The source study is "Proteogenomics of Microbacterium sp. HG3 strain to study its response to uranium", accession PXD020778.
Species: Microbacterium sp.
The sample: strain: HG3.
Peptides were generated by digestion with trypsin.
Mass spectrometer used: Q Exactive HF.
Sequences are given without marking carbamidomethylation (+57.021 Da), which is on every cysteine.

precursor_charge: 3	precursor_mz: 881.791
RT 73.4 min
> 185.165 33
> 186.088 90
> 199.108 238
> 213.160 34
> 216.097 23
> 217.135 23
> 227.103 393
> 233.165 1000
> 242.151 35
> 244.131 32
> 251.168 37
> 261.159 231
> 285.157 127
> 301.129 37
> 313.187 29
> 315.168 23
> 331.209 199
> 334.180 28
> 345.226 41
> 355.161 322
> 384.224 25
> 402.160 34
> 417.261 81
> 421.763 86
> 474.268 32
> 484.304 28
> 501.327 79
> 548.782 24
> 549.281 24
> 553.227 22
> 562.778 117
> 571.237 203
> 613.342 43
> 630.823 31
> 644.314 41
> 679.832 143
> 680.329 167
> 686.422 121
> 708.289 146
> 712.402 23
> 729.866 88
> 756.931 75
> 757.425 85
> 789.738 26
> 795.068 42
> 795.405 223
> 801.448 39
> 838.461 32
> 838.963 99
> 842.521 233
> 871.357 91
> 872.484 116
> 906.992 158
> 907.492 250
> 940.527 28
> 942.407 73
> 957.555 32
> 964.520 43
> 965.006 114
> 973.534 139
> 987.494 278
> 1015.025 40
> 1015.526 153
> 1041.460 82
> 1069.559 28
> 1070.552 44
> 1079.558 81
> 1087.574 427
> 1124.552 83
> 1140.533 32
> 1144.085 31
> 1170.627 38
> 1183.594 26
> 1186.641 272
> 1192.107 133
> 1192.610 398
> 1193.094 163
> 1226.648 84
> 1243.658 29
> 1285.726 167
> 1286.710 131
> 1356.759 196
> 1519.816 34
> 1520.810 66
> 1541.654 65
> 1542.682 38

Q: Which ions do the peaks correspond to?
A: 345.226 [y3]; 474.268 [y4]; 686.422 [y6]; 801.448 [y7]; 872.484 [y8]; 973.534 [y9]; 1087.574 [y10]; 1186.641 [y11]; 1285.726 [y12]; 1356.759 [y13]; 1519.816 [y14]; 417.261 [b3]; 987.494 [b8]; 1124.552 [b9]; 562.778 [b9^2+]; 644.314 [b10^2+]; 679.832 [b11^2+]; 1069.559 [y10-H2O]; 1070.552 [y10-NH3]; 313.187 [int VVN]; 315.168 [int VNT]; 334.180 [int YAV]; 355.161 [int PEQ]; 384.224 [int AVVN]; 402.160 [int NTAD]; 571.237 [int PEQTD]; 680.329 [b11^2+ isotope]

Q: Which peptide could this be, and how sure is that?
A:
* RLFPEQTDHYAVVNTADLVEAVR [0.99]

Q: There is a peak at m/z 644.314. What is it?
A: For m/z 644.314, the assignment is b10^2+: the first 10 residues (RLFPEQTDHY), charge 2+.

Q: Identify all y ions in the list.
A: y3, y4, y6, y7, y8, y9, y10, y11, y12, y13 and y14.

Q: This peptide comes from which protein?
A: Beta sliding clamp (MLI01_01620, A0A4Y4B4R4, Microbacterium maritypicum), residues 247 to 269 (other genes whose proteins hold it: 1).

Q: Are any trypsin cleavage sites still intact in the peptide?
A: Yes, 1; the enzyme did not cut after R1.